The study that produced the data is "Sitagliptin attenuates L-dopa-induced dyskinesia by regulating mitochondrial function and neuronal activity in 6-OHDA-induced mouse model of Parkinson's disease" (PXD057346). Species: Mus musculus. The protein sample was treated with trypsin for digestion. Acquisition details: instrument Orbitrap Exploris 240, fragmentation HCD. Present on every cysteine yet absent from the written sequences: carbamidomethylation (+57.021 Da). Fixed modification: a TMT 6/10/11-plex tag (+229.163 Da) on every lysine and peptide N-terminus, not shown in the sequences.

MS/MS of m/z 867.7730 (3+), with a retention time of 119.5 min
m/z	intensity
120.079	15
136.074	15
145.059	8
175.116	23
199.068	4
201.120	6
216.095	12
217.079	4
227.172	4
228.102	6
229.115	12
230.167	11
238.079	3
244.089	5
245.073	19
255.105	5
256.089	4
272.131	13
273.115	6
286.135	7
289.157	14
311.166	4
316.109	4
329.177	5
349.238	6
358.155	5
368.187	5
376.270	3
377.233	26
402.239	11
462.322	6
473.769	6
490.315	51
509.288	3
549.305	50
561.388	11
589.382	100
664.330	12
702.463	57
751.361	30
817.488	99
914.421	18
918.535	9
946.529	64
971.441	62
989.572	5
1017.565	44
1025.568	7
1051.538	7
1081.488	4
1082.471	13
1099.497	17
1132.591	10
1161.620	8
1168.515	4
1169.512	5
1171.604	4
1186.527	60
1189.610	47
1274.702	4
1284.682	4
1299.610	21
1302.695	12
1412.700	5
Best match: FLVLDEADGLLSQGYSDFINR
Chance of being right: 99%
PTMs: only the fixed ones; Molecular formula: C115[13C]4H182N27[15N]O37; Calculated monoisotopic mass: 2600.3325 Da; Precursor error: -13.6 ppm; Intensity explained: 95%; Precursor neutral mass: 2600.297 Da
Fragment matches: 120.079 [imm(F)], 136.074 [imm(Y)], 175.116 [y1], 201.120 [internal-LS], 216.095 [internal-SQ], 217.079 [internal-DE-CO], 227.172 [internal-LL], 229.115 [internal-LD], 230.167 [whole tag], 244.089 [internal-ADG], 245.073 [internal-DE], 255.105 [internal-SQG-H2O], 272.131 [y2-NH3], 273.115 [internal-SQG], 286.135 [internal-DGL], 289.157 [y2], 311.166 [internal-LSQ-H2O], 316.109 [internal-DEA], 329.177 [internal-LSQ], 349.238 [a1], 358.155 [internal-LDE], 377.233 [b1], 402.239 [y3], 462.322 [a2], 490.315 [b2], 549.305 [y4], 561.388 [a3], 589.382 [b3], 664.330 [y5], 702.463 [b4], 751.361 [y6], 817.488 [b5], 914.421 [y7], 918.535 [a6], 946.529 [b6], 971.441 [y8], 989.572 [a7], 1017.565 [b7], 1081.488 [y9-H2O], 1082.471 [y9-NH3], 1099.497 [y9], 1132.591 [b8], 1161.620 [a9], 1168.515 [y10-H2O], 1169.512 [y10-NH3], 1171.604 [b9-H2O], 1186.527 [y10], 1189.610 [b9], 1274.702 [a10], 1284.682 [b10-H2O], 1299.610 [y11], 1302.695 [b10], 1412.700 [y12]